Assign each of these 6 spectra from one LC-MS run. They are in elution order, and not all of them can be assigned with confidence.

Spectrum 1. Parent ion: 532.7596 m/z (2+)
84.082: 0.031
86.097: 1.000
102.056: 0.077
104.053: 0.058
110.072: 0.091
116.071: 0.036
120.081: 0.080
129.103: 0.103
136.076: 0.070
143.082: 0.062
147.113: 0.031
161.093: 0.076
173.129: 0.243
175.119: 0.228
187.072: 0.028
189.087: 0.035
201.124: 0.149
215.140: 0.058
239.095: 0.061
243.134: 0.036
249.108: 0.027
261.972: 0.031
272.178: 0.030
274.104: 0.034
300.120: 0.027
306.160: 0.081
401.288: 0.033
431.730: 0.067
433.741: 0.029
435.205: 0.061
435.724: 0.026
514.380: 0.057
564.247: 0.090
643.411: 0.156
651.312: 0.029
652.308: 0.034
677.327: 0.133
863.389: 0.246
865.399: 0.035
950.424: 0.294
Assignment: ISGELEEMR via the M+1 peak [confident, 99%]
Labelled peaks:
175.119  y1
306.160  y2
435.205  y3
564.247  y4
677.327  y5
863.389  y7
950.424  y8
201.124  b2
173.129  a2
187.072  int GE
215.140  int EL-CO
243.134  int EL
274.104  int SGE
86.097  imm L/I
102.056  imm E
104.053  imm M

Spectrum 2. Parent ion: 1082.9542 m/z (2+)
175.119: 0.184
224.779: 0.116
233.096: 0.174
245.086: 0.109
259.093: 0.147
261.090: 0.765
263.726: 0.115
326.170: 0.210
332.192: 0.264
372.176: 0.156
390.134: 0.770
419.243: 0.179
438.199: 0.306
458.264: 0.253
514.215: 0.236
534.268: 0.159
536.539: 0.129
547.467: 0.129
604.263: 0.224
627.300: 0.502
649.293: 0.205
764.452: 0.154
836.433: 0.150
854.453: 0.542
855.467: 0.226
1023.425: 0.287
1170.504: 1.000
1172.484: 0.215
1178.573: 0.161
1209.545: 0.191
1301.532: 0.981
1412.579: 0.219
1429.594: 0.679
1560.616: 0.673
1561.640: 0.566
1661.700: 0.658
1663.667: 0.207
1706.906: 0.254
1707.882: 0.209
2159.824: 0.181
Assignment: MEELTMQMFNMEDDMLR via the M+1 peak [confident, 99%]
Labelled peaks:
175.119  y1
419.243  y3
534.268  y4
649.293  y5
1023.425  y8
1170.504  y9
1301.532  y10
1429.594  y11
1560.616  y12
1661.700  y13
261.090  b2
390.134  b3
604.263  b5
1412.579  y11-NH3
233.096  a2
259.093  int EE
372.176  int EEL

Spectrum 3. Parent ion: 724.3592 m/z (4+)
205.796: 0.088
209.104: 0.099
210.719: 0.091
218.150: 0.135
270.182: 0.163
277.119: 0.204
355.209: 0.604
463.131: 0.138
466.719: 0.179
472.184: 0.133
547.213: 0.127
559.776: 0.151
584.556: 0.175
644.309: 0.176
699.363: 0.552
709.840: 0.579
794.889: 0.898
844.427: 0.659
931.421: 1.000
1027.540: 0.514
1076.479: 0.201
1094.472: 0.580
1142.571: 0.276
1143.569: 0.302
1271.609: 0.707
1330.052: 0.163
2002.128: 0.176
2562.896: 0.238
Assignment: MALQEASEAYLVGLFEDTNLC[Carbamidomethyl]AIHAK [fairly confident, 90%]
Labelled peaks:
218.150  y2
355.209  y3
699.363  y6
1027.540  y9
1142.571  y10
1271.609  y11
709.840  y12++
794.889  y14++
844.427  y15++
644.309  b6
931.421  b9
1094.472  b10
1076.479  b10-H2O
209.104  int HA
270.182  int LVG
277.119  int FE
1143.569  y10 M+1

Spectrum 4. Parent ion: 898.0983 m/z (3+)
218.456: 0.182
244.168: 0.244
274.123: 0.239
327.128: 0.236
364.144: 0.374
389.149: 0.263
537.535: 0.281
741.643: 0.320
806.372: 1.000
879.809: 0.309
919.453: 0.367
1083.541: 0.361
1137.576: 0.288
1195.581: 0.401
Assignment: LC[Carbamidomethyl]DSLTSFSQNLELYLDTTNMPK via the M+2 peak [fairly confident, 85%]
Labelled peaks:
244.168  y2
806.372  y7
919.453  y8
274.123  b2
389.149  b3

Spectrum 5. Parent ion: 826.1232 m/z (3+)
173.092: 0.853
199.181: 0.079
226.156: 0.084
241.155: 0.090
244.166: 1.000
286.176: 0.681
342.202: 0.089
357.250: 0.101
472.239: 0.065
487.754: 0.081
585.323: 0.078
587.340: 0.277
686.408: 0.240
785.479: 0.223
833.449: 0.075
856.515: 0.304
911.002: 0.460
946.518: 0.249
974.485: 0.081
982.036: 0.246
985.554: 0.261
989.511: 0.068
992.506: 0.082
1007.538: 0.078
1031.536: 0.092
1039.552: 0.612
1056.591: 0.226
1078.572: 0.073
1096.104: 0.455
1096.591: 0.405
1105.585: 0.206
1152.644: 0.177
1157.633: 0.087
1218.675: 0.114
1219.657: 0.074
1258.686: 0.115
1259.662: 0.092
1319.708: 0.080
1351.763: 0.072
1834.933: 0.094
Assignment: unknown

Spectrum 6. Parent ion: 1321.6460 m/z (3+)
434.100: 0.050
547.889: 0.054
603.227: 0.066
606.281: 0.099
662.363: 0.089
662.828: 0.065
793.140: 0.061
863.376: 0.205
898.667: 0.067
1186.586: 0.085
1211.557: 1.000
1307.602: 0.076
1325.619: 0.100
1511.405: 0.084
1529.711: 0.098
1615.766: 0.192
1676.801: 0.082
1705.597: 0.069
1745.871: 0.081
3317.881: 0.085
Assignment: DEDKDLFPLLEC[Carbamidomethyl]LSSVATALQSGFLPYC[Carbamidomethyl]EPVYQR via the M+2 peak [tentative, 60%]
Labelled peaks:
662.363  y5
1211.557  y9
606.281  y9++
662.828  y10++
1615.766  y13
603.227  b5
863.376  b7
1186.586  b10
1307.602  y10-NH3

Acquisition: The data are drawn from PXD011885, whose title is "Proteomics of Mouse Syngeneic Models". The sample originates from Mus musculus. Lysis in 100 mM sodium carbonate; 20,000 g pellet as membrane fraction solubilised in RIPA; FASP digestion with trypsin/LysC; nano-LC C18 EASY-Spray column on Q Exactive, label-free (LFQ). Sample details: strain: MC38; tumor type: colorectal cancer; extract: membrane-enriched fraction. Digest: trypsin. Recorded with HCD fragmentation (instrument: Q Exactive).